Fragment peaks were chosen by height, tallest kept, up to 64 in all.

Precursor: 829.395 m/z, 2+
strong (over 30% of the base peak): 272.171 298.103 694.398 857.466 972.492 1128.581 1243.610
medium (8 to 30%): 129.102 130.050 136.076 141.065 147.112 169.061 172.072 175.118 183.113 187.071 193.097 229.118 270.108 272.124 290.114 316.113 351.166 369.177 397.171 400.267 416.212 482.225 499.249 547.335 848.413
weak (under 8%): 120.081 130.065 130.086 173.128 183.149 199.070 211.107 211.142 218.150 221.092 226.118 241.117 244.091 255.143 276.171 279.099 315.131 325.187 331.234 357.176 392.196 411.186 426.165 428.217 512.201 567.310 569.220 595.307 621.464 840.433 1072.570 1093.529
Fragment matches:
y1: 175.118
y2: 272.171
y3: 400.267
y4: 547.335
y5: 694.398
y6: 857.466
y7: 972.492
y9: 1128.581
y10: 1243.610
b2: 187.071
b3: 316.113
y2-NH3: 255.143
y6-NH3: 840.433
b2-H2O: 169.061
b3-H2O: 298.103
b4-H2O: 397.171
b5-H2O: 512.201
b6-H2O: 569.220
internal-EV-H2O: 211.107
internal-EV: 229.118
internal-VDG: 272.124
internal-FK: 276.171
internal-DY: 279.099
internal-DYF: 426.165
Imm-F: 120.081
Imm-Y: 136.076
Rank 1: EGEVDGVDYFFKPR
Confidence in the match: 99%
Close rivals: nothing close
PTMs: none
Calculated mass: 1656.7784 Da
Matched intensity: 66%
Bond coverage: 11 of 13
Source protein: Guanylate kinase (gmk, A0A0B6ANN0)
Position in protein: 46-59
Precursor neutral mass: 1656.775 Da

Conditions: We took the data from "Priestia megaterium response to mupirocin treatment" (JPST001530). The sample derives from Priestia megaterium NBRC 15308 = ATCC 14581. Experimental condition: strain: NBRC 15308 (ATCC 14581). Cleavage enzyme: trypsin. The mass spectrometer used for acquisition was Q Exactive.